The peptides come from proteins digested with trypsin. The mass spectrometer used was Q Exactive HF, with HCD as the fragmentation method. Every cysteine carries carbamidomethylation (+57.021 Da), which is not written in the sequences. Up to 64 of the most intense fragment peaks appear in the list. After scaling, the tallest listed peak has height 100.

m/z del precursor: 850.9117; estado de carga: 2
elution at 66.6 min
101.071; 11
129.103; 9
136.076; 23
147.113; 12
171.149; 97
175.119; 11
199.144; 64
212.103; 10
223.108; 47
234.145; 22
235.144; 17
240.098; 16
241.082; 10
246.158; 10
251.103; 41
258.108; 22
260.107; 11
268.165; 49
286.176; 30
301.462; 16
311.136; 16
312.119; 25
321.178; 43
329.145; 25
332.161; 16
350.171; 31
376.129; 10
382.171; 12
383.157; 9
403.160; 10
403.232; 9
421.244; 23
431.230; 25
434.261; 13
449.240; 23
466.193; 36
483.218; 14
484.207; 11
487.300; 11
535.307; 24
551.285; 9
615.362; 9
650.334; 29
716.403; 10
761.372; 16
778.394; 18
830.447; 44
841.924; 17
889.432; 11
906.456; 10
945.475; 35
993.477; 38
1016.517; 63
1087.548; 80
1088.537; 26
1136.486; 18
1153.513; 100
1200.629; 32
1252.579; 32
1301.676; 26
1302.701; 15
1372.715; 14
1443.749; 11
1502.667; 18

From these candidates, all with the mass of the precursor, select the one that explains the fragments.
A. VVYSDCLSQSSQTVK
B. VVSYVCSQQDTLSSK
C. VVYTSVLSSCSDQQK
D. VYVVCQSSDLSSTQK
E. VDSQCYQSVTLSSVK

Selected: B, VVSYVCSQQDTLSSK. Ion types: b and y; matched: 5 for A, 15 for B, 4 for C, 2 for D and 1 for E.

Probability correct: 0.99
What each peak is: 101.071 imm. Q | 129.103 y1-H2O | 136.076 imm. Y | 147.113 y1 | 171.149 a2 | 199.144 b2 | 223.108 int. SY-CO | 234.145 y2 | 251.103 int. SY | 260.107 int. VC | 268.165 b3-H2O | 286.176 b3 | 321.178 y3 | 332.161 int. VSY-H2O | 350.171 int. VSY | 376.129 int. CSQ | 421.244 a4 | 431.230 b4-H2O | 434.261 y4 | 449.240 b4 | 535.307 y5 | 650.334 y6 | 761.372 y7-NH3 | 778.394 y7 | 889.432 y8-NH3 | 906.456 y8 | 993.477 y9 | 1136.486 y10-NH3 | 1153.513 y10 | 1252.579 y11 | 1502.667 y13